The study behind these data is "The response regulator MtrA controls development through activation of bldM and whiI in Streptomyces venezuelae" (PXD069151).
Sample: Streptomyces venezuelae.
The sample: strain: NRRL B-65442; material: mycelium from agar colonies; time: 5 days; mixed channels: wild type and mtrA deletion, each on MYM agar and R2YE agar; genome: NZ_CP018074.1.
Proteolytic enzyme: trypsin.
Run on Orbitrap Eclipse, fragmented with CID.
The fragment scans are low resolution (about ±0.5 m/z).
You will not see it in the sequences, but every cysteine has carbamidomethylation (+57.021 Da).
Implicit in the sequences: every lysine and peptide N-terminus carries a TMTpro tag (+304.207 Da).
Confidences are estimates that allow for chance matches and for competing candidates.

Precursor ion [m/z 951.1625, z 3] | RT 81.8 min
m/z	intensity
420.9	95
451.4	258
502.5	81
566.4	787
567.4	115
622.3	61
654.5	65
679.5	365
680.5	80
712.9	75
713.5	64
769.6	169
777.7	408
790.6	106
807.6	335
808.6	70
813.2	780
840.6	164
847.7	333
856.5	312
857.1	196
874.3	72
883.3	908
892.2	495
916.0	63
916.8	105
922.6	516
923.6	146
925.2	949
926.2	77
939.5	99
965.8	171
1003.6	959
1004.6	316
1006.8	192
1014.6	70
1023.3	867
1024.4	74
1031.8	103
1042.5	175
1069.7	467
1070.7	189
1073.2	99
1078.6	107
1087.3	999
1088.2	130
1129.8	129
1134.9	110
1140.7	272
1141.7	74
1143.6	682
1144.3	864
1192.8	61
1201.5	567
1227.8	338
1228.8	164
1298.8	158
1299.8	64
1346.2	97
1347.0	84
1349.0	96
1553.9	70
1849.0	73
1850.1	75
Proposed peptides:
* VLHDAYPD(-h2o)LNEASAFDQIDK, 0.70
* VLHDAYPDLNE(-h2o)ASAFDQIDK, 0.15
* something unlisted, 0.15
Taxon: Streptomyces venezuelae; Observed mass: 2850.466 Da
Fragment ions for the first candidate:
420.9	95	b5 2+
451.4	258	y1
502.5	81	b6 2+
566.4	787	y2
567.4	115	y2 13C
622.3	61	unknown
654.5	65	b3
679.5	365	y3
680.5	80	y3 13C
712.9	75	b10 2+
713.5	64	unknown
769.6	169	b4
777.7	408	b11 2+
790.6	106	y4-NH3
807.6	335	y4
808.6	70	y4 13C
813.2	780	b12 2+
840.6	164	b5
847.7	333	b13-H2O 2+
856.5	312	b13 2+
857.1	196	unknown
874.3	72	unknown
883.3	908	unknown
892.2	495	b14 2+
916.0	63	y14-H2O 2+
916.8	105	unknown
922.6	516	y5
923.6	146	y5 13C
925.2	949	y14 2+
926.2	77	unknown
939.5	99	unknown
965.8	171	b15 2+
1003.6	959	b6
1004.6	316	b6 13C
1006.8	192	y15 2+
1014.6	70	unknown
1023.3	867	b16 2+
1024.4	74	unknown
1031.8	103	unknown
1042.5	175	y16 2+
1069.7	467	y6
1070.7	189	y6 13C
1073.2	99	unknown
1078.6	107	unknown
1087.3	999	b17 2+
1088.2	130	unknown
1129.8	129	unknown
1134.9	110	b18-H2O 2+
1140.7	272	y7
1141.7	74	y7 13C
1143.6	682	b18 2+
1144.3	864	unknown
1192.8	61	unknown
1201.5	567	b19 2+
1227.8	338	y8
1228.8	164	y8 13C
1298.8	158	y9
1299.8	64	y9 13C
1346.2	97	unknown
1347.0	84	unknown
1349.0	96	unknown
1553.9	70	b11
1849.0	73	y14
1850.1	75	y14 13C